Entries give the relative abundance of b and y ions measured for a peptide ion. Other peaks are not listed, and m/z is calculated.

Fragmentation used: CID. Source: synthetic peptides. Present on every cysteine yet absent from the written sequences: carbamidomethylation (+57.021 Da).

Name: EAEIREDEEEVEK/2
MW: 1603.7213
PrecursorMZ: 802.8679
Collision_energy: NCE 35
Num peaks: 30
276.16 134 y2
330.13 31 b3
375.22 184 y3
422.20 35 b7++
439.19 7 y7++
443.21 34 b4
504.27 230 y4
551.24 32 b9++
581.76 109 y9++
599.31 147 b5
615.76 99 b10++
633.31 186 y5
638.31 999 y10++
665.29 38 b11++
702.83 111 y11++
728.36 145 b6
738.35 506 y12++
762.35 421 y6
843.38 524 b7
877.38 98 y7
972.43 275 b8
1006.42 122 y8
1101.47 457 b9
1162.52 59 y9
1230.51 729 b10
1275.61 37 y10
1329.58 711 b11
1404.65 13 y11
1458.62 589 b12
1475.69 2 y12

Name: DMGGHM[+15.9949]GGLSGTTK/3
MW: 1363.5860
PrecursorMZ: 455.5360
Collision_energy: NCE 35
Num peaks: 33
147.11 1 y1
175.11 2 y3++
247.07 68 b2
247.13 68 y5++
248.16 8 y2
249.59 1 b5++
303.68 6 y6++
304.10 6 b3
323.11 1 b6++
332.19 1 y7++
349.21 1 y3
360.70 1 y8++
361.12 1 b4
380.13 5 b8++
406.23 9 y4
434.22 16 y9++
436.67 22 b9++
480.19 4 b10++
493.26 24 y5
498.18 2 b5
502.75 14 y10++
508.70 1 b11++
531.26 25 y11++
559.77 999 y12++
606.35 7 y6
609.75 1 b13++
625.29 7 y13++
663.37 1 y7
702.23 1 b7
720.39 2 y8
759.25 2 b8
867.42 1 y9
872.34 2 b9

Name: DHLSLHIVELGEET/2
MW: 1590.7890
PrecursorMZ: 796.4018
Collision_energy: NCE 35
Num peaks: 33
249.11 25 y2
253.09 9 b2
366.18 21 b3
378.15 14 y3
435.17 62 y4
458.26 2 b8++
513.76 11 y9++
522.78 43 b9++
548.26 139 y5
566.29 30 b5
570.30 35 y10++
579.32 79 b10++
607.83 89 b11++
613.82 1 y11++
670.36 8 y12++
672.35 284 b12++
677.30 157 y6
703.35 68 b6
736.87 999 b13++
738.89 70 y13++
776.37 81 y7
816.44 104 b7
889.45 17 y8
915.50 307 b8
1026.51 70 y9
1044.55 262 b9
1139.59 46 y10
1157.63 457 b10
1214.65 92 b11
1226.63 58 y11
1339.71 46 y12
1343.70 117 b12
1472.74 2 b13

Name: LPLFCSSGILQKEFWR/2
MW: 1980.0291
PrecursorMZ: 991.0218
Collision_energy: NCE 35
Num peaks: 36
324.23 37 b3
361.20 64 y2
471.30 61 b4
508.27 358 y3
560.32 10 y8++
588.83 25 y9++
631.33 105 b5
632.35 52 y10++
637.31 351 y4
675.86 30 y11++
718.36 54 b6
737.39 30 b13++
755.88 179 y12++
765.40 524 y5
805.39 46 b7
810.93 32 b14++
829.41 999 y13++
862.41 195 b8
885.95 277 y14++
893.46 485 y6
903.97 67 b15++
975.50 320 b9
1006.55 820 y7
1088.58 147 b10
1119.63 213 y8
1176.65 524 y9
1216.64 155 b11
1263.68 470 y10
1344.73 147 b12
1350.72 677 y11
1473.78 237 b13
1510.75 617 y12
1620.85 109 b14
1657.82 247 y13
1770.90 134 y14
1806.92 109 b15